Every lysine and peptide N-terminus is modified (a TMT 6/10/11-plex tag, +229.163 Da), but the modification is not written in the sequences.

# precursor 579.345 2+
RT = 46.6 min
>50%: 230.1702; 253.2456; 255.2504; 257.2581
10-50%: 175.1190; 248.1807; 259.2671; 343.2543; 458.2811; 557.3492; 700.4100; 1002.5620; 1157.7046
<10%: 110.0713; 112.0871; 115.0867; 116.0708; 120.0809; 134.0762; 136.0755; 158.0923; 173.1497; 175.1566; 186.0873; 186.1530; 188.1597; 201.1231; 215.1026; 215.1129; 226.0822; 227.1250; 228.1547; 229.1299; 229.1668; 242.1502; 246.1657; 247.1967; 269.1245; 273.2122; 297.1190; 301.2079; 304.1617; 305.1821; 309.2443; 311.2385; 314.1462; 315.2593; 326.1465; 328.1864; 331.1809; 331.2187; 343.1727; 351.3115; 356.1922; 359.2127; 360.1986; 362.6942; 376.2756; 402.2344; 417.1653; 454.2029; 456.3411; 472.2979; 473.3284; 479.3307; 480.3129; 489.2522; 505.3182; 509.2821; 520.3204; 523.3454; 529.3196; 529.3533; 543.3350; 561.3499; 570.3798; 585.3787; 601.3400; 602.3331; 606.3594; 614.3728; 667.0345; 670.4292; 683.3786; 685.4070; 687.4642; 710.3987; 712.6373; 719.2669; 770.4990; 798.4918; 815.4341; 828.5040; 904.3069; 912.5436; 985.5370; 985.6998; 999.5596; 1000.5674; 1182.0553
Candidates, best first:
1) IDVLQNAR: confident, 99%
Matched intensity: 27%
Observed mass: 1156.675 Da
Residues the ladder does not order: N6-A7
Peak assignments: {"Imm-R-NH3": 112.0871, "y1-NH3": 158.0923, "y1": 175.1190, "y2-NH3": 229.1299, "cleaved tag": 230.1702, "a1": 315.2593, "y3-NH3": 343.1727, "b1": 343.2543, "y3": 360.1986, "b2": 458.2811, "a3": 529.3533, "b3": 557.3492, "y5": 601.3400, "b4": 670.4292, "y6-NH3": 683.3786, "y6": 700.4100, "a5": 770.4990, "b5": 798.4918, "y7": 815.4341}

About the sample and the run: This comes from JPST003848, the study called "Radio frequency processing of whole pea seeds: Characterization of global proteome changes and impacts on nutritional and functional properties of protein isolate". The sample analysed here came from Lathyrus oleraceus subsp. oleraceus. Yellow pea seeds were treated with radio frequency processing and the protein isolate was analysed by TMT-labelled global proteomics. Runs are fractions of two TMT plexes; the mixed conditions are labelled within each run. The sample: material: seed protein isolate. Digestion of the proteins employed trypsin. Run on Q Exactive.